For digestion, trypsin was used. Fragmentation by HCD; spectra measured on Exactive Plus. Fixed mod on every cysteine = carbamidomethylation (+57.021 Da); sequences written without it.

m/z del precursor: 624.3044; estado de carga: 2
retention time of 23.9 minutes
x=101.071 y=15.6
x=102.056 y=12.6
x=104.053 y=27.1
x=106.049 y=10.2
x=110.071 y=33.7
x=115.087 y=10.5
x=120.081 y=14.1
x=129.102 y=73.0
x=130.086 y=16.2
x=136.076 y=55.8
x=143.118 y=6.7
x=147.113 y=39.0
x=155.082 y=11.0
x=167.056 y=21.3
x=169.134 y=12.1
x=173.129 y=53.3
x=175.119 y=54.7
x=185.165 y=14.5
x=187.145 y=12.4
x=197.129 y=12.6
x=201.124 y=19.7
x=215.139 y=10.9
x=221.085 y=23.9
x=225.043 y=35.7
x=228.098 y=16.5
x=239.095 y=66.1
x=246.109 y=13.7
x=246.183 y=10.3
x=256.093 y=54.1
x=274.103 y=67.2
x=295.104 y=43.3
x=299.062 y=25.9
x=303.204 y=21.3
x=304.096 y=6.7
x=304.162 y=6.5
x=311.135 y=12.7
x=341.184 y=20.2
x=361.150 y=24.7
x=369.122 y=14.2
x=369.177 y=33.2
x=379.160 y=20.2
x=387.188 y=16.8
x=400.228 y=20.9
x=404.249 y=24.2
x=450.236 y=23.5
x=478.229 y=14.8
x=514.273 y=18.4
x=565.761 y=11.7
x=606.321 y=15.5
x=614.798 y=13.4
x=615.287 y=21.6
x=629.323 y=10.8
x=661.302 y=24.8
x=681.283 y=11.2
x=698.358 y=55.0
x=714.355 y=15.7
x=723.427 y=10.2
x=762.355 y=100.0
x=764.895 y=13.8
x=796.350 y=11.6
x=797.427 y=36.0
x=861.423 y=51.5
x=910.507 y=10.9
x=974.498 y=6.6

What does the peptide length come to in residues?
11 residues long.

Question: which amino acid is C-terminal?
Arginine, symbol R.

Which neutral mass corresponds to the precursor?
1246.594 Da [(m/z − 1.00728) × 2].

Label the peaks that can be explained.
[(101.071, "immonium Q"), (104.053, "immonium M"), (175.119, "y1"), (246.109, "a3"), (256.093, "b3-H2O"), (274.103, "b3"), (369.177, "b4-H2O"), (387.188, "b4"), (400.228, "y3"), (514.273, "y4"), (661.302, "y5"), (698.358, "y6-CH4SO"), (762.355, "y6"), (797.427, "y7-CH4SO"), (861.423, "y7"), (910.507, "y8-CH4SO"), (974.498, "y8")]

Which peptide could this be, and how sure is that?
- N(deam)GTLVTM(ox)NPQR | confident, 98%

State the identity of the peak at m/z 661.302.
Ion y5 is the peak at m/z 661.302: the last 5 residues (MNPQR), charge 1+.

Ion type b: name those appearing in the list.
b3 and b4.

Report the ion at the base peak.
What appears at m/z 762.355 is y6, namely the last 6 residues (TMNPQR), charge 1+.